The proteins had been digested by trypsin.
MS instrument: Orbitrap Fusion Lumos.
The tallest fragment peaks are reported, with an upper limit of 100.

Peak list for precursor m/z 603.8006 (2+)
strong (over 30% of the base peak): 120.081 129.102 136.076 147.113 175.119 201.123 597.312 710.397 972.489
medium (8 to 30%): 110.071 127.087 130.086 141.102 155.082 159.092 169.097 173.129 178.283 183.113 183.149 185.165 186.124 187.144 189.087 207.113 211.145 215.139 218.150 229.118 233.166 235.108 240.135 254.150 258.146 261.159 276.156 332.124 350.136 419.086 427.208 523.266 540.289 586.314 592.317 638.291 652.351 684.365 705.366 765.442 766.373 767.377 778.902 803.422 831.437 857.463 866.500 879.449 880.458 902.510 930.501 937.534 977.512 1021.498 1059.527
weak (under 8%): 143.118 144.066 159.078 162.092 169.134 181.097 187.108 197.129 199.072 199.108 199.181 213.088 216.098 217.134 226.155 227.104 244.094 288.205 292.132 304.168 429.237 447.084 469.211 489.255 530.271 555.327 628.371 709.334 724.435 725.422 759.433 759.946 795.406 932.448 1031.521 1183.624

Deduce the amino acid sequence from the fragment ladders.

Precursor: m/z 603.8006; charge: 2+; neutral mass: 1205.587 Da.

Reading from the C-terminal end, the y series starts at water plus a proton (19.018):
y1 175.119: +156.101 = R
y3 427.208: +252.089 = a gap that fits D + H (order open)
y4 540.289: +113.081 = L/I
y5 597.312: +57.023 = G
y6 710.397: +113.085 = L/I
y7 857.463: +147.066 = F
y8 972.489: +115.026 = D
y9 1059.527: +87.038 = S
End of the y ladder to MH+: 147.07 = F

From a start of one proton (1.007), the b ions read from the N-terminal end:
b2 235.108: +234.101 = a gap that fits A + Y, or F + S, or H + P (order open)
b3 350.136: +115.028 = D

From these steps alone: FSDFLGL[gap 252.089]R. L stands for leucine or isoleucine, which have the same mass.

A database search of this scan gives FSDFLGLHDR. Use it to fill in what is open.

HD weighs 252.086, for the gap of 252.089.
The whole peptide comes to 1205.583 Da, against 1205.587 measured.

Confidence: 99%
Matched peaks:
mz,ion
110.07,immonium H
120.08,immonium F
175.12,y1
207.11,a2
235.11,b2
332.12,b3-H2O
350.14,b3
427.21,y3
429.24,y7 2+
523.27,y4-NH3
530.27,y9 2+
540.29,y4
597.31,y5
710.40,y6
857.46,y7
972.49,y8
1059.53,y9